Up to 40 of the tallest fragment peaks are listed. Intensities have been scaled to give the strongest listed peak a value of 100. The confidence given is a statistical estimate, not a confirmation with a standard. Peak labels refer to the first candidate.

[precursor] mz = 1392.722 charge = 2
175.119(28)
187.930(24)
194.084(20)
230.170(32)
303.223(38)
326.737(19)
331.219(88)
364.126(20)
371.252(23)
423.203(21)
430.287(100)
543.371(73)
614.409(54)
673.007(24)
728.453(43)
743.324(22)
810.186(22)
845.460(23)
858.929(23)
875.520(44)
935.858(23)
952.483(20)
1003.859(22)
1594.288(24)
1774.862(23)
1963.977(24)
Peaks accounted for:
y1: 175.119
cleaved tag: 230.170
a1: 303.223
b1: 331.219
b2: 430.287
b3: 543.371
b4: 614.409
b5: 728.453
b6: 875.520
Best candidate: [+229.1629]-TVLANFLTESSDITEYNPTQGVR, probability 0.90
Calculated mass: 2783.4180 Da; Share of listed intensity explained: 57%; Organism: Mus musculus; Order not shown by the fragments: L7-V22

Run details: Source species: Mus musculus. The sample: material: spinal cord, Triton X-100 insoluble fraction; extract: 0.5% Triton X-100 insoluble fraction. Digest: trypsin. For these measurements the instrument was Orbitrap Fusion Lumos.